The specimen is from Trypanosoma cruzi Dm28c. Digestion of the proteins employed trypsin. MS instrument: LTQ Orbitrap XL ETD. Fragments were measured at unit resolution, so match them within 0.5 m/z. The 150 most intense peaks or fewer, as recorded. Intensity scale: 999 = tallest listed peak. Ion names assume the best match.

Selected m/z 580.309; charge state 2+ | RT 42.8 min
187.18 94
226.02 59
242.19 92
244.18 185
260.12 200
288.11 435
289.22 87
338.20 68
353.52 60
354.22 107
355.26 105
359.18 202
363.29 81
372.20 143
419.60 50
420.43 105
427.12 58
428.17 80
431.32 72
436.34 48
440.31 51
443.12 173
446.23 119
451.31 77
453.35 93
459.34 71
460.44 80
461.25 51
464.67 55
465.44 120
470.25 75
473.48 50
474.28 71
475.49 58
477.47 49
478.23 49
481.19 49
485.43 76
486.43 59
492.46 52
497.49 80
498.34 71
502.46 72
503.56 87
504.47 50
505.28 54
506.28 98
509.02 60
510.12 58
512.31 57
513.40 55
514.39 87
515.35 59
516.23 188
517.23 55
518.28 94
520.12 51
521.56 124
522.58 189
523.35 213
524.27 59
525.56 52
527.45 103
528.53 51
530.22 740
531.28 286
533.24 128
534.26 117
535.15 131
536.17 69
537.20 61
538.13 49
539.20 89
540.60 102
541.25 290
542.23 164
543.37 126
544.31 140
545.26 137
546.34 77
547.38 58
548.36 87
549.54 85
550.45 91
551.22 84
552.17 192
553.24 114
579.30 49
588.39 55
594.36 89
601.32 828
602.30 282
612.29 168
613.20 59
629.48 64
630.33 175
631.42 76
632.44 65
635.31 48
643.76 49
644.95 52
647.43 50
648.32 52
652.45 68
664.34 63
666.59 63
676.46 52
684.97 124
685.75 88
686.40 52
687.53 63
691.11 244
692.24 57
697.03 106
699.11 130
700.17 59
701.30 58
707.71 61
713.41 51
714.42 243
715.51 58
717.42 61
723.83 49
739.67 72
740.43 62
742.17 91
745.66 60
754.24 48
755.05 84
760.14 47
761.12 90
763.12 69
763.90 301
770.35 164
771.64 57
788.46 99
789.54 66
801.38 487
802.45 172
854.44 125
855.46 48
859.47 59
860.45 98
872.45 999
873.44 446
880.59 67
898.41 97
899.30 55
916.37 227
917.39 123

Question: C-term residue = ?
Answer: The residue is lysine (K).

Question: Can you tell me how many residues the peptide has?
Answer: Its length is 11 residues.

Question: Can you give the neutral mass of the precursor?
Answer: 1158.603 Da, which is the difference m/z − 1.00728 multiplied by 2.

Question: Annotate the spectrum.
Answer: 244.18 is y2 +PK, 372.20 is y3 +Q, 443.12 is y4 +A, 530.22 is y5 +S, 601.32 is y6 +A, 714.42 is y7 +L, 801.38 is y8 +S, 872.45 is y9 +A, 288.11 is b2 +TW, 359.18 is b3 +A, 446.23 is b4 +S, 630.33 is b6 +LA, 717.42 is b7 +S, 788.46 is b8 +A, 916.37 is b9 +Q, 354.22 is y3-H2O, 512.31 is y5-H2O, 854.44 is y9-H2O, 428.17 is b4-H2O, 541.25 is b5-H2O, 612.29 is b6-H2O, 770.35 is b8-H2O, 898.41 is b9-H2O, 260.12 is a2, 531.28 is y5 13C, 602.30 is y6 13C, 613.20 is b6-H2O 13C, 631.42 is b6 13C, 715.51 is y7 13C, 802.45 is y8 13C, 873.44 is y9 13C, 899.30 is b9-H2O 13C, 917.39 is b9 13C

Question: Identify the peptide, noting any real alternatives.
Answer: TWASLASAQPK
Confidence: 99%
Also possible: n/a

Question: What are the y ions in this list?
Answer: y2, y3, y4, y5, y6, y7, y8 and y9.